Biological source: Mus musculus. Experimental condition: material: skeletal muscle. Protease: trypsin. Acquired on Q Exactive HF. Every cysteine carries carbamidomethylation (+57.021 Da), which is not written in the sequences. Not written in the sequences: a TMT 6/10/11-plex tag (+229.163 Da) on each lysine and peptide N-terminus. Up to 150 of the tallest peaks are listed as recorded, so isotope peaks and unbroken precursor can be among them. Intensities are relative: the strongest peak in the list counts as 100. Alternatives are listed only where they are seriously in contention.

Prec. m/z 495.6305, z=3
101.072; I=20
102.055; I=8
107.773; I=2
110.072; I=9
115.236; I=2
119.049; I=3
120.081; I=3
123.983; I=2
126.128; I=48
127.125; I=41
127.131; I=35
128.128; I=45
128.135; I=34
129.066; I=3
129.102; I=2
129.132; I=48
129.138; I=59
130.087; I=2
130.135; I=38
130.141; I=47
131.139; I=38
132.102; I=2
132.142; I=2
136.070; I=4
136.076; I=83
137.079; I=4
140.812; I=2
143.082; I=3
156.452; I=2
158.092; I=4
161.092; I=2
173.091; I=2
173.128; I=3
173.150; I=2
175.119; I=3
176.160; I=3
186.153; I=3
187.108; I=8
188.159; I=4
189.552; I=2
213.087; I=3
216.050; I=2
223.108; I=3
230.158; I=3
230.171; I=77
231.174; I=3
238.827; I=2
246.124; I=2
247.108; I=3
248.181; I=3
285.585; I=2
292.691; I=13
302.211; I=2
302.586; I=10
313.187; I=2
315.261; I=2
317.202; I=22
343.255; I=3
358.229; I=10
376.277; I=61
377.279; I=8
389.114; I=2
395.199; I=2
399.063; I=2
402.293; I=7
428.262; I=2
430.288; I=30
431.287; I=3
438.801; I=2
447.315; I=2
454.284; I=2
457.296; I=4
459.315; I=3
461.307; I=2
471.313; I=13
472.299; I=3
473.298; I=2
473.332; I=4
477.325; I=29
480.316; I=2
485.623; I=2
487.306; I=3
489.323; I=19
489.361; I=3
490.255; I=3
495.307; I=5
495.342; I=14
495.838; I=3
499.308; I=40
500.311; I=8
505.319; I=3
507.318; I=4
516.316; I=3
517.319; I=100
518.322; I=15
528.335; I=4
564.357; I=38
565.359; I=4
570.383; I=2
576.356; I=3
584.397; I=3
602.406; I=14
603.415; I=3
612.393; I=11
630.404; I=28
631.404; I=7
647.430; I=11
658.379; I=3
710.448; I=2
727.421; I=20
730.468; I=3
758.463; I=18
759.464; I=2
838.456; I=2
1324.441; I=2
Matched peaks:
101.072,imm(Q)
126.128,reporter ion
127.125,reporter ion
127.131,reporter ion
128.128,reporter ion
128.135,reporter ion
129.132,reporter ion
129.138,reporter ion
130.135,reporter ion
130.141,reporter ion
131.139,reporter ion
132.142,reporter ion M+1
136.076,imm(Y)
137.079,imm(Y) M+1
230.158,y2-H2O^2+
230.171,cleaved tag
231.174,cleaved tag M+1
317.202,b1
376.277,y1
377.279,y1 M+1
402.293,a2
430.288,b2
431.287,b2 M+1
459.315,y2-H2O
477.325,y2
489.323,a3
499.308,b3-H2O
500.311,b3-H2O M+1
517.319,b3
518.322,b3 M+1
564.357,y3
565.359,y3 M+1
602.406,a4
603.415,a4 M+1
612.393,b4-H2O
630.404,b4
631.404,b4 M+1
727.421,y4
730.468,a5
758.463,b5
759.464,b5 M+1
838.456,y5-NH3
Best candidate: SLSLQYSTK
Confidence in the match: 0.99
Close rivals: none found
Molecular formula: C61[13C]8H115N13[15N]2O20 | Cleavages seen: 8 of 8 | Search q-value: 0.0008 | Source protein: Titin (Ttn, A2ASS6) | Residues: 21724-21732 | Species: Mus musculus | Measured neutral mass: 1483.870 Da